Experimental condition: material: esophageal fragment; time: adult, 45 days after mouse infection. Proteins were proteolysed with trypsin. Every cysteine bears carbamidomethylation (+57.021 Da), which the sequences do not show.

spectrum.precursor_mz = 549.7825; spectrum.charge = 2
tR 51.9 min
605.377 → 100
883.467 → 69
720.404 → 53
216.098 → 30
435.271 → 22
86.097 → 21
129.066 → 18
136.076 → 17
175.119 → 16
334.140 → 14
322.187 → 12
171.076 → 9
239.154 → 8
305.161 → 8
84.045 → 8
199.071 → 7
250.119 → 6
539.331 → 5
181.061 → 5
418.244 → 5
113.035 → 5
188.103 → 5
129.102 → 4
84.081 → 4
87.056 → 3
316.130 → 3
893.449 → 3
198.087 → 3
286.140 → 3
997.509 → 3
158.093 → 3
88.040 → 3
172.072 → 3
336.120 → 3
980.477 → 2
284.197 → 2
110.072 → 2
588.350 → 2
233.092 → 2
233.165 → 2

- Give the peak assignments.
  y1 +R: 175.119
y2 +F: 322.187
y3 +L: 435.271
y5 +GI: 605.377
y6 +D: 720.404
y7 +Y: 883.467
y8 +N: 997.509
b2 +TN: 216.098
y1-NH3: 158.093
y2-NH3: 305.161
y3-NH3: 418.244
y5-NH3: 588.350
y8-NH3: 980.477
b2-H2O: 198.087
b2-NH3: 199.071
a2: 188.103
int GIL: 284.197
int DGI: 286.140
int YDG: 336.120
imm. L/I: 86.097
imm. N: 87.056
imm. D: 88.040
imm. Y: 136.076

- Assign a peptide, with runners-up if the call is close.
  TNYDGILFR (0.99)